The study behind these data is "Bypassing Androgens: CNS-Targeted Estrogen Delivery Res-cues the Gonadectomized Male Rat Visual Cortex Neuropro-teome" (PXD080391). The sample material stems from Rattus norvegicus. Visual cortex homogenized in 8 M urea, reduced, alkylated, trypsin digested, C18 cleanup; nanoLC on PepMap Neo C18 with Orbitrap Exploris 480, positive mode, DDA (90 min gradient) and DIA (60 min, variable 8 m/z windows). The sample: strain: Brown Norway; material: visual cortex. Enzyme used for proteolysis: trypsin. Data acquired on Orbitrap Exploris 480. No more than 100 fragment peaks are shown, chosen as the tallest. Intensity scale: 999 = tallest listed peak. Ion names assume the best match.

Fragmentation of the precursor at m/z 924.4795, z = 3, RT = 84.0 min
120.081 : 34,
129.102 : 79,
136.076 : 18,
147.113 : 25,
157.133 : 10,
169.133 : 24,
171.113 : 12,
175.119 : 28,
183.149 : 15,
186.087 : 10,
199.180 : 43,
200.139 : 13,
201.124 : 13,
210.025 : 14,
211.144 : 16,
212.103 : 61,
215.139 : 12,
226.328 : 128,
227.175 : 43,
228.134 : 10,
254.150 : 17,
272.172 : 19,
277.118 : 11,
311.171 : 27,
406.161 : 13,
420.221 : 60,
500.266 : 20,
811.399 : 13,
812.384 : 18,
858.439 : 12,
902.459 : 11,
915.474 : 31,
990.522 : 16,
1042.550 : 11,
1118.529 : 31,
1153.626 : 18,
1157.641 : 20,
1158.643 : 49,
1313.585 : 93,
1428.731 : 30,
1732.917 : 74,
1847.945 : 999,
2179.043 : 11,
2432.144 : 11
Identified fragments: y1-H2O = 129.10 | imm. Y = 136.08 | y1 = 147.11 | a2 = 199.18 | b2 = 227.18 | y23³⁺ = 811.40 | y9 = 990.52 | y21²⁺ = 1118.53 | y20 = 2179.04 | y23 = 2432.14
Best candidate: LILPVGPAGGNQMLEQYDKLQ[Deamidated]DGSVK [0.30]; or LILPVGPAGGN[Deamidated]QMLEQYDKLQDGSVK [0.15]
Observed mass: 2770.417 Da